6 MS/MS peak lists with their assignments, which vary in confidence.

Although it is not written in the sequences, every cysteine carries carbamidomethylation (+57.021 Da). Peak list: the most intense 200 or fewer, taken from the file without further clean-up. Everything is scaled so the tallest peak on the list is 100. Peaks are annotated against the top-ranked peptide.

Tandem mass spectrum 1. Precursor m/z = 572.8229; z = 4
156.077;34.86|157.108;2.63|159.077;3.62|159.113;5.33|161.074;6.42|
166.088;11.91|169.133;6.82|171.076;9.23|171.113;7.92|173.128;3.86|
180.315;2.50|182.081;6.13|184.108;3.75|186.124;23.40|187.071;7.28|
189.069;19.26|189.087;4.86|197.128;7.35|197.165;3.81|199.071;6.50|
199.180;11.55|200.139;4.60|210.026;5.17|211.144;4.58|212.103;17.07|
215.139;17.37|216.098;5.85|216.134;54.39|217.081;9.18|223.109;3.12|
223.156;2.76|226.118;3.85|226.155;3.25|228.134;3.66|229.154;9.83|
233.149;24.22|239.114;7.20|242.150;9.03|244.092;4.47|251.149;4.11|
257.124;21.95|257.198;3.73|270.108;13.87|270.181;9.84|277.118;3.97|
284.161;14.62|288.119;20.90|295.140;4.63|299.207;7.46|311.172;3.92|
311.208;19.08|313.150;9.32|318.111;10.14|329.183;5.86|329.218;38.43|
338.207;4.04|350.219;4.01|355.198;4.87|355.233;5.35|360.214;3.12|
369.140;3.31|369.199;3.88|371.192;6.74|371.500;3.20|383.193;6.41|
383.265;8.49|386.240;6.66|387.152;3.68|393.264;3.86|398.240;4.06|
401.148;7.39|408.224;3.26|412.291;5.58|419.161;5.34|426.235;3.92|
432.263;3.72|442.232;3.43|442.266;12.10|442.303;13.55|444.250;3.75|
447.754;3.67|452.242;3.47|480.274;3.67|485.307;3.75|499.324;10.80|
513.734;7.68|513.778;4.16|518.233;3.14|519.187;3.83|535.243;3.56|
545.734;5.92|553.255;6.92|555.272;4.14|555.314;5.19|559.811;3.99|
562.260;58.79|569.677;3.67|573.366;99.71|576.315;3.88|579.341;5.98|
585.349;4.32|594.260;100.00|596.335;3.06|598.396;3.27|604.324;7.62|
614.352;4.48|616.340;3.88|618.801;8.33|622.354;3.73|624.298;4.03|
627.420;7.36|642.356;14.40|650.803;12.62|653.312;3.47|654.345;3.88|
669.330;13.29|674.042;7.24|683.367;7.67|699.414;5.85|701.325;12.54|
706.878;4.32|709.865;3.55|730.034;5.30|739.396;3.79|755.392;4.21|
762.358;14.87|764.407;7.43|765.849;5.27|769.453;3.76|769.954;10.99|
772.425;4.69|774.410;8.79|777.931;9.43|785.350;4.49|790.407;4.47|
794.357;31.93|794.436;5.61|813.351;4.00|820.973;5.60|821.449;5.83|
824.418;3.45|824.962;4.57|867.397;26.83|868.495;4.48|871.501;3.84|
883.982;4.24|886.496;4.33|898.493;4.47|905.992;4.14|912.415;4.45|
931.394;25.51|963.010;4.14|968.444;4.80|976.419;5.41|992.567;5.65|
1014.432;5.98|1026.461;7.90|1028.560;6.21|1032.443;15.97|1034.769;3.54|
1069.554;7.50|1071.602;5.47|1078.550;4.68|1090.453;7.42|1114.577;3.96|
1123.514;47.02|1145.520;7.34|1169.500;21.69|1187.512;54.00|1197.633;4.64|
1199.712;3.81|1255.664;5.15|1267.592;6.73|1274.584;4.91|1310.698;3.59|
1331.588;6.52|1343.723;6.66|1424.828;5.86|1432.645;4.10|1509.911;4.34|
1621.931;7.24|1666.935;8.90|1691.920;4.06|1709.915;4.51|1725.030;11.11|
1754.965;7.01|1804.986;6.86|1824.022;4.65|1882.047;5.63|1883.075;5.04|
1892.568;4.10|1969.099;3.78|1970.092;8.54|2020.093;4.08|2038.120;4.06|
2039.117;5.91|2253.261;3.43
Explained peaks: 233.149: y2 | 216.134: b2 | 329.218: b3 | 442.303: b4 | 499.324: b5 | 627.420: b6 | 1071.602: b10 | 1199.712: b11 | 1424.828: b13 | 769.954: b14 2+ | 1882.047: b17 | 1969.099: b18 | 1028.560: b19 2+ | 215.139: y2-H2O | 311.208: b3-H2O | 1621.931: b15-H2O | 868.495: b16-NH3 2+ | 2038.120: b19-H2O | 2039.117: b19-NH3 | 1970.092: b18 isotope
Proposed sequence: SKILGKSVEEKKPNTIESSTL
Confidence: 99%
Runners-up: none in contention

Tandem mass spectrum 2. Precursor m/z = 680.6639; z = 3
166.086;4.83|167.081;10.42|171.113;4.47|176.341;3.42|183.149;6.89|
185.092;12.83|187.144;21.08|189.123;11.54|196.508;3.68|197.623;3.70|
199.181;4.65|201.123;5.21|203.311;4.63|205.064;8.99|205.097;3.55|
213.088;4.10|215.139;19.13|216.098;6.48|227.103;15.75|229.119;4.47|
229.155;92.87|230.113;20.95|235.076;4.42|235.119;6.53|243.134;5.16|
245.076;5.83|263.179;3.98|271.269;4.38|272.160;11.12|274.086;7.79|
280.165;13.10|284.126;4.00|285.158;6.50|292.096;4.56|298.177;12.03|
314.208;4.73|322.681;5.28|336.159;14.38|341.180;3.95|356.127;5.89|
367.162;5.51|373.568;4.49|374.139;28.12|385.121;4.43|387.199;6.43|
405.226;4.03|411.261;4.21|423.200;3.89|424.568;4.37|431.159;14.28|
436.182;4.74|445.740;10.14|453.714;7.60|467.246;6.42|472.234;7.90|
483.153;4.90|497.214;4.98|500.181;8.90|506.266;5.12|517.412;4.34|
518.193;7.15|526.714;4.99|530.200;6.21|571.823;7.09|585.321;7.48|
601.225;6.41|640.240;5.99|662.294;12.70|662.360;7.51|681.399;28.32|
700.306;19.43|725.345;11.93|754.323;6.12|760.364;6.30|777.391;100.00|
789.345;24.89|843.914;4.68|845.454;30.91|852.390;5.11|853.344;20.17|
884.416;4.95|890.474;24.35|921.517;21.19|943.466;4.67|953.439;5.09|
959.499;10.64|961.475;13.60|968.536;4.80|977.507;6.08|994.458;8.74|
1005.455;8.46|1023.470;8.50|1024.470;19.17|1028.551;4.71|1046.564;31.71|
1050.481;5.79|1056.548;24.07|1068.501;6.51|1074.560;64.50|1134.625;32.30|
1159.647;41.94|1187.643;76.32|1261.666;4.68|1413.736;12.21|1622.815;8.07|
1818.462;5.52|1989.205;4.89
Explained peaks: 189.123: y2 | 336.159: y3 | 853.344: y8 | 387.199: b3 | 662.360: b5 | 777.391: b6 | 961.475: b8 | 1074.560: b9 | 1187.643: b10 | 1413.736: b12 | 171.113: y2-H2O | 272.160: y3-CH4SO | 789.345: y8-CH4SO | 322.681: b5-H2O 2+ | 760.364: b6-NH3 | 943.466: b8-H2O | 472.234: b8-H2O 2+ | 1056.548: b9-H2O | 585.321: b10-H2O 2+ | 843.914: b15-H2O 2+ | 1046.564: a9 | 1159.647: a10 | 274.086: internal-M(ox)GS-H2O | 280.165: internal-PSL-H2O | 292.096: internal-M(ox)GS | 298.177: internal-PSL | 314.208: internal-SLI | 356.127: internal-PEM(ox)-H2O | 374.139: internal-PEM(ox) | 411.261: internal-PSLI | 431.159: internal-PEM(ox)G | 518.193: internal-PEM(ox)GS
Proposed sequence: RTEKFDPSLIPEM(ox)GSM(ox)GL
Confidence: 99%
Runners-up: none in contention

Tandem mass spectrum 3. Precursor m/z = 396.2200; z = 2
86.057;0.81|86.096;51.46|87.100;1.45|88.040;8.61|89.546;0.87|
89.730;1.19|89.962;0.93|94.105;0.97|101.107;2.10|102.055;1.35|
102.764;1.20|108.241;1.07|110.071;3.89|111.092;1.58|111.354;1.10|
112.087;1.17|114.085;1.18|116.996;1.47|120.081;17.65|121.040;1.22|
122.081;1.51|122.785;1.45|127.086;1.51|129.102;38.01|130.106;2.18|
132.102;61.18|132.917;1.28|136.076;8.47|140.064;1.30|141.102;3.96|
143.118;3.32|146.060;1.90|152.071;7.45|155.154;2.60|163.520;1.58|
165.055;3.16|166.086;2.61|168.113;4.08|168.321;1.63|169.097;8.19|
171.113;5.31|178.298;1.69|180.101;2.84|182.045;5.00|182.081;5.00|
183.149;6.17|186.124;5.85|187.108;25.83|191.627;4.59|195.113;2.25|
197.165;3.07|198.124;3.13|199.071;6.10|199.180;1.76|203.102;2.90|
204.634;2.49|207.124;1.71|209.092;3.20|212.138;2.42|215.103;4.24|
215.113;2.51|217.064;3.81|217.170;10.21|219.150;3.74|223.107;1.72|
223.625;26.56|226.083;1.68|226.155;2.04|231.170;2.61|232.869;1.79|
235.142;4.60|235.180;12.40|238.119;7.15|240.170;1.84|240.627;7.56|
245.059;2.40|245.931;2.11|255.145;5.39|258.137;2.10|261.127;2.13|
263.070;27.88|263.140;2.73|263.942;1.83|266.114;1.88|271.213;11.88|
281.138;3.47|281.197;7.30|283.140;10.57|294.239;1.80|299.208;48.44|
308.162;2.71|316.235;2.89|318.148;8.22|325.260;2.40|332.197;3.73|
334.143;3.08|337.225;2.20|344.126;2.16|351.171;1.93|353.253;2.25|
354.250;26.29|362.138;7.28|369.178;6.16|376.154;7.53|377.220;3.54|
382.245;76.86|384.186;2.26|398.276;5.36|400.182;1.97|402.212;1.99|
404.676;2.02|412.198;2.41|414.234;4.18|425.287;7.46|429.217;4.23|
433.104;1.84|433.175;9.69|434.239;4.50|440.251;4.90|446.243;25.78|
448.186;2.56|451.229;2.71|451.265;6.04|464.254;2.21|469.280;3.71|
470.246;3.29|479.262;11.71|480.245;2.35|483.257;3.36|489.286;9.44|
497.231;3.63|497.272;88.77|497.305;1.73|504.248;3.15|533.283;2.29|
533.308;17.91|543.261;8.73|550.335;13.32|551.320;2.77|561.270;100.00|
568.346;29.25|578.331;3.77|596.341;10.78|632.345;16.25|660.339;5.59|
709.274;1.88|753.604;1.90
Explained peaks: 132.102: y1 | 231.170: y2 | 186.124: b2 | 299.208: b3 | 446.243: b4 | 223.625: b4 2+ | 561.270: b5 | 281.138: b5 2+ | 660.339: b6 | 168.113: b2-H2O | 169.097: b2-NH3 | 281.197: b3-H2O | 382.245: b4-CH4SO | 429.217: b4-NH3 | 215.113: b4-NH3 2+ | 497.272: b5-CH4SO | 543.261: b5-H2O | 596.341: b6-CH4SO | 101.107: a1 | 271.213: a3 | 632.345: a6 | 318.148: internal-GIM(ox) | 362.138: internal-M(ox)DV | 376.154: internal-IM(ox)D | 433.175: internal-GIM(ox)D | 86.096: imm. L/I | 88.040: imm. D | 87.100: imm. L/I isotope
Proposed sequence: KGIM(ox)DVL
Confidence: 85%
Runners-up: none in contention

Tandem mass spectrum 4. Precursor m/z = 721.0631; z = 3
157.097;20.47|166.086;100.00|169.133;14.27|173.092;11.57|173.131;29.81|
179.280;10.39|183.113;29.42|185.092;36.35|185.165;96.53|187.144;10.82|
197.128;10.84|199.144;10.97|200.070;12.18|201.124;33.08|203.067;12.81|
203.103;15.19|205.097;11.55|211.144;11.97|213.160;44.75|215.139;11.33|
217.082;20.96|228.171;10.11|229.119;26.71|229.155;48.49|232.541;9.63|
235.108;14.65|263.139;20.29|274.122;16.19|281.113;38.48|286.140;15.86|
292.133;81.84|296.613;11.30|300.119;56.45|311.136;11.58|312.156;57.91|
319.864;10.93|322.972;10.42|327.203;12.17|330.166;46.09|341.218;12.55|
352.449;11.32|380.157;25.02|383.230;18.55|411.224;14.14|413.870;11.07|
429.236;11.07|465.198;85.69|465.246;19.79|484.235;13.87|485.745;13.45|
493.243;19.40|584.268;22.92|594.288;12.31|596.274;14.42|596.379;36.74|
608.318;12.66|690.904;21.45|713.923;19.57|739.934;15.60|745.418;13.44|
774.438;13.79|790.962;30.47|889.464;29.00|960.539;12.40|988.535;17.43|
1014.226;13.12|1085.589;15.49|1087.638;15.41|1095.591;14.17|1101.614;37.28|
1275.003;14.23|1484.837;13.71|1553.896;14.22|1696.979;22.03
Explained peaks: 166.086: y1 | 281.113: y2 | 465.198: y4 | 213.160: b2 | 429.236: b4 | 988.535: b9 | 1101.614: b10 | 1696.979: b16 | 411.224: b4-H2O | 739.934: b14-H2O 2+ | 185.165: a2 | 960.539: a9 | 300.119: internal-PSD | 312.156: internal-IDT-H2O | 330.166: internal-IDT | 596.379: internal-PVKATV
Proposed sequence: VIDTSKTKDLPVKATVPSDF
Confidence: 90%
Runners-up: none in contention

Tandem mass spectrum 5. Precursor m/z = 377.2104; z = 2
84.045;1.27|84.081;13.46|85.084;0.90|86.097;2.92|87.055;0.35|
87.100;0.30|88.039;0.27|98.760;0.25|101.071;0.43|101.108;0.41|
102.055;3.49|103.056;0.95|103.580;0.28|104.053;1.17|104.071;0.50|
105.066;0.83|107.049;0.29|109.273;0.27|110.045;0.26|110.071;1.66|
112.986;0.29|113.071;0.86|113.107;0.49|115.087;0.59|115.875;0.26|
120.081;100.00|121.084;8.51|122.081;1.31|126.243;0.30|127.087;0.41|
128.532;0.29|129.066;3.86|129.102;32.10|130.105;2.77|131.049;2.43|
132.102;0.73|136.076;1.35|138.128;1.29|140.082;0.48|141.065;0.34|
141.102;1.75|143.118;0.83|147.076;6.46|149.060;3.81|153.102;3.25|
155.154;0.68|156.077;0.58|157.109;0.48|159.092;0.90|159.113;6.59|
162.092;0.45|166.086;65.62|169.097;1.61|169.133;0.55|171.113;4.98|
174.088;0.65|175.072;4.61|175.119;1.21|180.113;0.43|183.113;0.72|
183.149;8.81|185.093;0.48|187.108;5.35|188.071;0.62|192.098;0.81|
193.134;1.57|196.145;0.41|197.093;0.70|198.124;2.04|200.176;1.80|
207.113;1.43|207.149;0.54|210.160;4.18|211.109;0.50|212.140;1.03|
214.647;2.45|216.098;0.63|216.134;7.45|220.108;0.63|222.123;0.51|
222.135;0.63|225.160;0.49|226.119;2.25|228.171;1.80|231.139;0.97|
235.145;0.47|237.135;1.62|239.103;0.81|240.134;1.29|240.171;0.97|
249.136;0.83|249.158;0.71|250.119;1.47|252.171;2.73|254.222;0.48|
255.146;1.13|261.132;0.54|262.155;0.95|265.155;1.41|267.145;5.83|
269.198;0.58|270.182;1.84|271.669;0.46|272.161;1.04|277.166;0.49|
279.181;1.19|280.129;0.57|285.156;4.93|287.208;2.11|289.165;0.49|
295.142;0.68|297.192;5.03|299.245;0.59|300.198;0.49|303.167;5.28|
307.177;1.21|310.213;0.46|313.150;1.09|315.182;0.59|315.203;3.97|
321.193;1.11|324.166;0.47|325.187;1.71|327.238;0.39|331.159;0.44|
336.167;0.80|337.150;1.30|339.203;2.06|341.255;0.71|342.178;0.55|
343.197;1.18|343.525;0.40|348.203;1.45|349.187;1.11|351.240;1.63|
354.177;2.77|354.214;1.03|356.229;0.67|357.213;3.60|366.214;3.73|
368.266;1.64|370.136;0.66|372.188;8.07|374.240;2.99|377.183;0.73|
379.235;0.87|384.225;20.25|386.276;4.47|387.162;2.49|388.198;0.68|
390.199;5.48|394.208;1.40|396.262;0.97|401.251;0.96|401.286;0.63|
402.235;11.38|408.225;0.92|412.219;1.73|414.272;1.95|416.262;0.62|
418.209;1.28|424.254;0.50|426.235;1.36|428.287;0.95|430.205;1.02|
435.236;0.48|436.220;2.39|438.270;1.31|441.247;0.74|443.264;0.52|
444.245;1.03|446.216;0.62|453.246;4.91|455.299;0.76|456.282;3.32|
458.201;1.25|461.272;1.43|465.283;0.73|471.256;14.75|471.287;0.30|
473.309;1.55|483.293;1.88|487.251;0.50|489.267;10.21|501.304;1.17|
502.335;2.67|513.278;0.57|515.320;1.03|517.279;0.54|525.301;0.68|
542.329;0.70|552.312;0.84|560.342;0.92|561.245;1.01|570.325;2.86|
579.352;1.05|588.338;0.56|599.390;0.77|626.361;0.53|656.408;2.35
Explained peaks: 166.086: y1 | 265.155: y2 | 579.352: y5 | 175.072: b2 | 303.167: b3 | 402.235: b4 | 489.267: b5 | 588.338: b6 | 285.156: b3-H2O | 384.225: b4-H2O | 471.256: b5-H2O | 570.325: b6-H2O | 147.076: a2 | 374.240: a4 | 461.272: a5 | 560.342: a6 | 159.113: internal-VS-CO | 169.097: internal-VS-H2O | 187.108: internal-VS | 198.124: internal-SK-H2O | 200.176: internal-KV-CO | 216.134: internal-SK | 228.171: internal-KV | 297.192: internal-SKV-H2O | 315.203: internal-SKV | 414.272: internal-KVSV | 84.081: imm. K-NH3 | 101.108: imm. K | 120.081: imm. F | 85.084: imm. K-NH3 isotope | 121.084: imm. F isotope
Proposed sequence: SSKVSVF
Confidence: 80%
Runners-up: none in contention

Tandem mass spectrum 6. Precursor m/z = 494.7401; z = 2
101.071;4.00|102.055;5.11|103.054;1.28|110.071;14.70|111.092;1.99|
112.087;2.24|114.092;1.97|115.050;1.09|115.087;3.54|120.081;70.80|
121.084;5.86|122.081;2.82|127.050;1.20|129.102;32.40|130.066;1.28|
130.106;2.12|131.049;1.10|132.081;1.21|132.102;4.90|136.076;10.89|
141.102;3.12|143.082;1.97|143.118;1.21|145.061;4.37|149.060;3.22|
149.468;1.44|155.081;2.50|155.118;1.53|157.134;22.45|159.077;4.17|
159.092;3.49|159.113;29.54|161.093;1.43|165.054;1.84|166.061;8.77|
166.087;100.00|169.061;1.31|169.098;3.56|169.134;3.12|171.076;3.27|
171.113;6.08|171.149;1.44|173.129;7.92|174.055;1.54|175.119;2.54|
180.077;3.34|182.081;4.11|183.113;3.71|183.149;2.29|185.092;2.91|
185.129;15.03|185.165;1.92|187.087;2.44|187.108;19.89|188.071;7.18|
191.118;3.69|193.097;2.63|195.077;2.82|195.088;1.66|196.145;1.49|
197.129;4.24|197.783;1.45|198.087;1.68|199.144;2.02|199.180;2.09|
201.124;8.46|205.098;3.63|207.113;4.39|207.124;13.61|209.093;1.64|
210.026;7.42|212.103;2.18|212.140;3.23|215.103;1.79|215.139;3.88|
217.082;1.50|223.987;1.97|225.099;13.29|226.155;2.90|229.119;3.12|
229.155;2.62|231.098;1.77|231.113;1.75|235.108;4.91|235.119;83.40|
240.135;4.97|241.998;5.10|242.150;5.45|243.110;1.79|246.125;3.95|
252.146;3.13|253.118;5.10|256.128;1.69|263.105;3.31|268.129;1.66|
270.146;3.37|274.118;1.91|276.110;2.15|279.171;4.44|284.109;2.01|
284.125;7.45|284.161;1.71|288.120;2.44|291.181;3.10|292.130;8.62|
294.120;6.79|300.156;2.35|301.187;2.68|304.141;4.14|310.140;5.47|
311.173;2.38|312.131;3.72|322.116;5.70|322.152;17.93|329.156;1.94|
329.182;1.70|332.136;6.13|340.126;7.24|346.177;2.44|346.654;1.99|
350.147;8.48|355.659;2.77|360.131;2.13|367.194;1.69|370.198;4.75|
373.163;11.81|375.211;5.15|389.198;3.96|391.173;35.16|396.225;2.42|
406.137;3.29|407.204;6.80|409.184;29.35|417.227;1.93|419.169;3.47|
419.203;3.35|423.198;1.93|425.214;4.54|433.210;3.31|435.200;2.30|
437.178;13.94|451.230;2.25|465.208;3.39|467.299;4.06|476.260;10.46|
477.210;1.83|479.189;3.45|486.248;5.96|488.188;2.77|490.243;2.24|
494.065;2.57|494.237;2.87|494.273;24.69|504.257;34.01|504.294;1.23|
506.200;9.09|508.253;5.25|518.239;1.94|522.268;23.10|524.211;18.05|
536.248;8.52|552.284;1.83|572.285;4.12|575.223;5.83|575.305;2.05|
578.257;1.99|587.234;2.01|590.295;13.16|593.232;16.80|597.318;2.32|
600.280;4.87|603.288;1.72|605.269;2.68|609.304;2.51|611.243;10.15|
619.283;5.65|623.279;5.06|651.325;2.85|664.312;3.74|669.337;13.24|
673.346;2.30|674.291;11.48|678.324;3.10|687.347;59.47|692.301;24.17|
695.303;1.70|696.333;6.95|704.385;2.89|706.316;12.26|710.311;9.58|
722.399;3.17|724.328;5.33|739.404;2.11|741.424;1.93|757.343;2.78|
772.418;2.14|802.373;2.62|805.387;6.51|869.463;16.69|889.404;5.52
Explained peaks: 166.087: y1 | 279.171: y2 | 590.295: y5 | 687.347: y6 | 802.373: y7 | 889.404: y8 | 187.108: b2 | 536.248: b5 | 623.279: b6 | 710.311: b7 | 355.659: b7 2+ | 572.285: y5-H2O | 669.337: y6-H2O | 169.098: b2-H2O | 284.125: b3-H2O | 518.239: b5-H2O | 605.269: b6-H2O | 692.301: b7-H2O | 346.654: b7-H2O 2+ | 805.387: b8-H2O | 159.113: a2 | 508.253: a5 | 294.120: internal-HSS-H2O | 304.141: internal-PHS-H2O | 312.131: internal-HSS | 322.152: internal-PHS | 350.147: internal-DPH | 409.184: internal-PHSS | 425.214: internal-HSSI | 437.178: internal-SDPH | 522.268: internal-PHSSI | 110.071: imm. H | 120.081: imm. F | 121.084: imm. F isotope
Proposed sequence: VSDPHSSIF
Confidence: 99%
Runners-up: none in contention

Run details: Material from Caenorhabditis elegans was analysed. Proteolysis was carried out with chymotrypsin.